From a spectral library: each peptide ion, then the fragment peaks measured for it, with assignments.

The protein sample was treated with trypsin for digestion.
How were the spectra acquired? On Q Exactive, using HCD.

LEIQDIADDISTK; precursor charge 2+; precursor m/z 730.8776
101.071 ... 62 Q immonium | 102.055 ... 33 E immonium | 108.609 ... 33 | 120.081 ... 65 | 129.102 ... 31 y1-18 | 131.118 ... 76
136.076 ... 38 | 138.055 ... 78 | 147.113 ... 42 y1 | 175.119 ... 41 | 185.128 ... 34 IA internal | 197.128 ... 40
201.123 ... 29 IS internal | 215.139 ... 420 a2 | 219.080 ... 50 | 225.123 ... 89 b2-18 | 242.149 ... 249 IQ internal | 243.134 ... 999 b2
244.093 ... 65 QD internal | 248.160 ... 48 y2 | 335.192 ... 184 y3 | 340.151 ... 30 | 348.121 ... 66 | 356.217 ... 137 b3
357.176 ... 196 IQD internal | 371.192 ... 49 EIQ internal | 373.244 ... 43 | 448.276 ... 111 y4 | 468.207 ... 33 | 471.246 ... 30
484.277 ... 37 b4 | 486.219 ... 31 EIQD internal | 487.212 ... 31 | 544.267 ... 106 y10-18(2+) | 553.273 ... 77 y10(2+) | 563.304 ... 115 y5
581.292 ... 36 b5-18 | 599.303 ... 136 b5 | 601.304 ... 34 y11-17(2+) | 609.815 ... 101 y11(2+) | 641.243 ... 26 | 678.329 ... 173 y6
698.379 ... 30 | 708.340 ... 34 | 734.342 ... 36 | 749.367 ... 555 y7 | 762.378 ... 50 | 833.409 ... 28
862.451 ... 253 y8 | 871.408 ... 31 | 872.409 ... 48 | 886.917 ... 185 | 922.433 ... 33 | 942.441 ... 55
959.468 ... 26 y9-18 | 977.477 ... 728 y9 | 986.962 ... 42 | 1013.476 ... 51 b9 | 1016.530 ... 41 | 1087.540 ... 89
1088.509 ... 235 y10-17 | 1105.535 ... 322 y10 | 1218.619 ... 256 y11 | 1347.663 ... 26 y12
Reliability: almost certain, 99%

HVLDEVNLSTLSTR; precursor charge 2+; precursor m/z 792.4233
110.072 ... 302 H immonium | 120.081 ... 31 | 127.087 ... 283 | 129.102 ... 62 | 136.076 ... 33 | 138.066 ... 30
147.113 ... 68 | 149.747 ... 50 | 149.859 ... 34 | 164.119 ... 57 | 175.119 ... 75 y1 | 209.139 ... 719 a2
218.149 ... 58 | 237.134 ... 911 b2 | 246.156 ... 47 | 254.150 ... 39 | 282.144 ... 53 | 332.207 ... 167 b3-18
350.218 ... 95 b3 | 361.153 ... 44 | 363.199 ... 55 y3 | 434.134 ... 42 | 465.246 ... 106 b4 | 499.323 ... 51
515.189 ... 85 | 533.200 ... 99 | 568.272 ... 56 | 577.331 ... 34 y5 | 594.286 ... 98 b5 | 596.376 ... 416
604.277 ... 45 | 614.262 ... 43 | 632.266 ... 88 | 664.363 ... 115 y6 | 693.358 ... 86 b6 | 709.459 ... 45
713.336 ... 32 | 731.344 ... 63 | 732.360 ... 49 | 733.373 ... 32 | 734.377 ... 34 | 774.397 ... 60
777.445 ... 38 y7 | 783.415 ... 114 parent-18(2+) | 783.914 ... 126 parent-17(2+) | 796.491 ... 33 | 811.410 ... 44 | 853.513 ... 363
889.456 ... 43 | 891.489 ... 181 y8 | 920.474 ... 41 b8 | 952.587 ... 198 | 970.474 ... 52 | 988.487 ... 38
990.559 ... 138 y9 | 1051.655 ... 62 | 1110.032 ... 177 | 1119.597 ... 152 y10 | 1223.690 ... 51 | 1234.625 ... 238 y11
1330.692 ... 34 y12-17 | 1347.710 ... 999 y12 | 1438.701 ... 39 | 1446.783 ... 130 y13
Reliability: almost certain, 99%

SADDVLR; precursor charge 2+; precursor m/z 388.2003
60.045 ... 217 a1 | 63.706 ... 38 | 68.592 ... 15 | 70.066 ... 45 | 72.082 ... 70 V immonium | 74.061 ... 12
84.045 ... 35 | 84.081 ... 16 | 86.060 ... 14 | 86.097 ... 406 L/I immonium | 87.056 ... 81 | 88.040 ... 12 D immonium
96.816 ... 25 | 96.822 ... 20 | 102.055 ... 12 | 129.102 ... 47 | 130.086 ... 27 | 131.082 ... 999 a2
141.065 ... 11 b2-18 | 147.113 ... 52 | 158.092 ... 24 y1-17 | 159.076 ... 433 b2 | 159.090 ... 16 | 159.112 ... 61
175.119 ... 202 y1 | 176.103 ... 34 | 185.092 ... 45 | 187.071 ... 48 AD internal | 204.133 ... 34 | 213.087 ... 51
213.158 ... 10 VL internal | 215.139 ... 83 | 243.133 ... 16 | 271.175 ... 17 y2-17 | 274.103 ... 39 b3 | 276.165 ... 16
288.202 ... 74 y2 | 296.123 ... 12 | 314.133 ... 31 | 330.129 ... 39 DDV internal | 379.202 ... 37 | 416.260 ... 37
502.298 ... 228 y4 | 531.287 ... 95 | 591.308 ... 17 | 599.314 ... 15 y5-18 | 617.324 ... 488 y5 | 617.426 ... 13
660.329 ... 42 | 688.361 ... 37 y6
Reliability: almost certain, 99%

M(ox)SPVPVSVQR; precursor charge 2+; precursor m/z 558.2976
86.097 ... 108 | 96.817 ... 54 | 96.824 ... 12 | 97.947 ... 25 | 98.060 ... 45 | 115.050 ... 14
125.071 ... 24 | 129.102 ... 10 | 143.081 ... 72 | 143.118 ... 14 | 157.133 ... 30 | 167.081 ... 11
169.120 ... 12 | 169.133 ... 278 PV-28 internal | 171.075 ... 27 b2-64 | 175.118 ... 41 y1 | 185.128 ... 28 | 189.069 ... 24
195.076 ... 10 | 197.128 ... 174 PV internal | 199.180 ... 10 | 207.079 ... 270 a2 | 228.134 ... 11 VQ internal | 235.074 ... 327 b2
240.098 ... 14 | 242.185 ... 10 | 250.118 ... 24 | 266.149 ... 42 SPV-18 internal | 270.181 ... 13 | 274.187 ... 65
284.159 ... 23 SPV internal | 303.179 ... 10 y2 | 313.187 ... 13 | 314.116 ... 11 b3-18 | 332.127 ... 32 b3 | 343.203 ... 293 y6(2+)
367.198 ... 11 b4-64 | 385.190 ... 32 | 403.200 ... 80 a4 | 413.183 ... 35 b4-18 | 431.195 ... 105 b4 | 441.263 ... 49 y8(2+)
475.773 ... 31 y9-18(2+) | 489.277 ... 85 y4 | 517.292 ... 27 | 526.297 ... 25 parent-64(2+) | 549.291 ... 67 parent-18(2+) | 588.347 ... 30 y5
668.366 ... 22 y6-17 | 685.398 ... 999 y6 | 703.338 ... 55 | 784.465 ... 51 y7 | 845.443 ... 24 | 881.518 ... 475 y8
890.421 ... 14 | 968.546 ... 45 y9 | 978.533 ... 31
Reliability: almost certain, 99%